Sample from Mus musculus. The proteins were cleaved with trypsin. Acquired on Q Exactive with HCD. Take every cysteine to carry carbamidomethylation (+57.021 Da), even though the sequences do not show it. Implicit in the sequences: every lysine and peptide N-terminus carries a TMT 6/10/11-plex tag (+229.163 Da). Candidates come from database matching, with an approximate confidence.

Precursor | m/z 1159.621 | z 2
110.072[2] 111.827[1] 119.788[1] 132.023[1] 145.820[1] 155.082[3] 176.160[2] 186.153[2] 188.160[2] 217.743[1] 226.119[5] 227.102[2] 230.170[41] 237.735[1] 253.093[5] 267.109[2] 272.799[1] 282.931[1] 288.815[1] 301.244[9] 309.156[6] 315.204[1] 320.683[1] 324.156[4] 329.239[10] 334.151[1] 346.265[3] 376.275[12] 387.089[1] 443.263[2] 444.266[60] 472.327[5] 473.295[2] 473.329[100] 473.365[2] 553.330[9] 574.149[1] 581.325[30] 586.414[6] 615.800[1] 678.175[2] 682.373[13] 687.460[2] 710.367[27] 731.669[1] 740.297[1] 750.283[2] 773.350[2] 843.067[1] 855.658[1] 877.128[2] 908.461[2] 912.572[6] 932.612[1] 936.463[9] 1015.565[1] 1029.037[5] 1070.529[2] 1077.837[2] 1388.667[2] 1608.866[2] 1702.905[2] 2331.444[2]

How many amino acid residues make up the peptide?
19 amino acid residues.

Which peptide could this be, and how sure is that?
  VN[Deamidated]HEPEPASGASPGATIPK (very strong, 99%)

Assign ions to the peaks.
110.072 immonium H | 155.082 int(PG) | 226.119 int(PGA) | 227.102 int(EP) | 230.170 whole tag | 253.093 int(N[Deamidated]H) | 267.109 int(HE) | 301.244 a1 | 324.156 int(PEP) | 329.239 b1 | 376.275 y1 | 444.266 b2 | 473.329 y2 | 553.330 a3 | 581.325 b3 | 586.414 y3 | 615.800 b10-18^2 | 682.373 a4 | 687.460 y4 | 710.367 b4 | 912.572 y7 | 936.463 b6 | 1388.667 b12-18

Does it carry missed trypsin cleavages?
Count: 0.